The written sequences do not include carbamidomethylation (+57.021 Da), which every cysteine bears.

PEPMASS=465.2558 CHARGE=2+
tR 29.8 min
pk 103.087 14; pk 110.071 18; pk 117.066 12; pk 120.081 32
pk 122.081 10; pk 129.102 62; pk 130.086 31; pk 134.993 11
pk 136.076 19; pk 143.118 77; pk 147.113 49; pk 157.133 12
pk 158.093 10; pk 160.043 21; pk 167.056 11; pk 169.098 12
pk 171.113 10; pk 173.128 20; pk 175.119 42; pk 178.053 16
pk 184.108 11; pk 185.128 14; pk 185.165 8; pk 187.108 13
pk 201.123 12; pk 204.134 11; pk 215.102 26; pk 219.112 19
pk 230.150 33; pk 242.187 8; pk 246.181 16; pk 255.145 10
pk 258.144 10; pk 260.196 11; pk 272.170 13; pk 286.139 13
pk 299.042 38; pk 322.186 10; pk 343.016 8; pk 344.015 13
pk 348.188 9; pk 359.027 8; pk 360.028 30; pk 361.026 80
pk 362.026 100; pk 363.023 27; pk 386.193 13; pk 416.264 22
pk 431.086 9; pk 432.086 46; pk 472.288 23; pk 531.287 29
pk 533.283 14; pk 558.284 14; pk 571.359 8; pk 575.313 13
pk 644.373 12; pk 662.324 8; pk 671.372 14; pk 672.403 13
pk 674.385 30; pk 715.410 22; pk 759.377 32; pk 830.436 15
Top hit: VDAIDGALR (secure, 99%)
Modifications: none
Formula: C39H68N12O14
Theoretical neutral mass: 928.4978 Da
Intensity explained: 15%
Bonds covered: 6 of 8
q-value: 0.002
Order taken from the database: G6-L8
Fragment annotation: 175.119 [y1], 416.264 [y4], 531.287 [y5], 644.373 [y6], 715.410 [y7], 830.436 [y8], 215.102 [b2], 286.139 [b3], 158.093 [y1-NH3], 187.108 [a2], 258.144 [a3]

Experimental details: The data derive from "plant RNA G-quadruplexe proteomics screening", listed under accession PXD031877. Sample source (organism): Arabidopsis thaliana. Sample conditions: material: 7-day-old seedling lysate. The digest was prepared with trypsin. Data acquired on Q Exactive HF-X.